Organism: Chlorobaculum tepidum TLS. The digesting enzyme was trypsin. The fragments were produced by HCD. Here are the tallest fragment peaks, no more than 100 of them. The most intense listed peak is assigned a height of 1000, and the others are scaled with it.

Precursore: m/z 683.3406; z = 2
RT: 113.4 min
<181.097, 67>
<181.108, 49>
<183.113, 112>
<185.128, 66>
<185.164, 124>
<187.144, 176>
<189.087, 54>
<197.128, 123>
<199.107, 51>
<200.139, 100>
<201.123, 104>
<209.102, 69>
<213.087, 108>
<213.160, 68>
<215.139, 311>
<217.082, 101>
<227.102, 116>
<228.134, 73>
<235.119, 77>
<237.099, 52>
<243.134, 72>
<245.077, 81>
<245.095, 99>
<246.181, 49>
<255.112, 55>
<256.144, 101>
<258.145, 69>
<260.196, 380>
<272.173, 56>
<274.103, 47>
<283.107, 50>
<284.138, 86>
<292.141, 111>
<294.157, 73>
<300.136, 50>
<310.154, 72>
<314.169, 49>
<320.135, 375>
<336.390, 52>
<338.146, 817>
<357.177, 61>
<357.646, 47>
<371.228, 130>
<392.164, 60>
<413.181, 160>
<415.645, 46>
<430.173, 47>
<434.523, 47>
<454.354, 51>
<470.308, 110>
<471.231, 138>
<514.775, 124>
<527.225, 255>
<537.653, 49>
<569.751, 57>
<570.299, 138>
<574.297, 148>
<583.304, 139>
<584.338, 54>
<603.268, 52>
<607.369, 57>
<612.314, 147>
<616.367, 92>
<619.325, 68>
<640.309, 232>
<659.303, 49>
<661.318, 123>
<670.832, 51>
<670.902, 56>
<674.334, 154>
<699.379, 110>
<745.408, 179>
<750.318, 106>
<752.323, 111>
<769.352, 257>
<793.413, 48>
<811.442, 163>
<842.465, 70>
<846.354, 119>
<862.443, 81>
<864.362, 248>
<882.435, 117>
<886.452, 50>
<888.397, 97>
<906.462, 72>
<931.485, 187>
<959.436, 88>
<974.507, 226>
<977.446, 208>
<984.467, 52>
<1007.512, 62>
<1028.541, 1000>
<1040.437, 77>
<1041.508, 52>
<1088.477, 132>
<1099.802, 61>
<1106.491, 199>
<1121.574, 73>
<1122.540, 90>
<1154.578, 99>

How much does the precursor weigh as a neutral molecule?
1364.667 Da; that is (m/z − 1.00728) times 2.

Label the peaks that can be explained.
{"260.196": "y2+ +IK", "616.367": "y5+ +NIE", "745.408": "y6+ +E", "931.485": "y7+ +W", "1028.541": "y8+ +P", "514.775": "y8++", "583.304": "y9++ +H", "338.146": "b3+ +EAH", "750.318": "b6+ +PWE", "864.362": "b7+ +N", "977.446": "b8+ +I", "1106.491": "b9+ +E", "371.228": "y3-H2O+", "574.297": "y9-H2O++", "320.135": "b3-H2O+", "603.268": "b5-H2O+", "846.354": "b7-H2O+", "959.436": "b8-H2O+", "1088.477": "b9-H2O+", "310.154": "a3+", "674.334": "p-H2O++", "181.108": "internal AH-CO", "200.139": "internal NI-CO", "209.102": "internal AH", "215.139": "internal IE-CO", "228.134": "internal NI", "235.119": "internal HP", "243.134": "internal IE", "256.144": "internal PW-CO", "284.138": "internal PW", "357.177": "internal ENI", "413.181": "internal PWE", "430.173": "internal WEN", "527.225": "internal PWEN", "640.309": "internal PWENI", "769.352": "internal PWENIE"}

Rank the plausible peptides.
- EAHPWENIEIK (99%)

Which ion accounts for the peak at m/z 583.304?
The signal at m/z 583.304 corresponds to y9++, namely the last 9 residues (HPWENIEIK), charge 2+.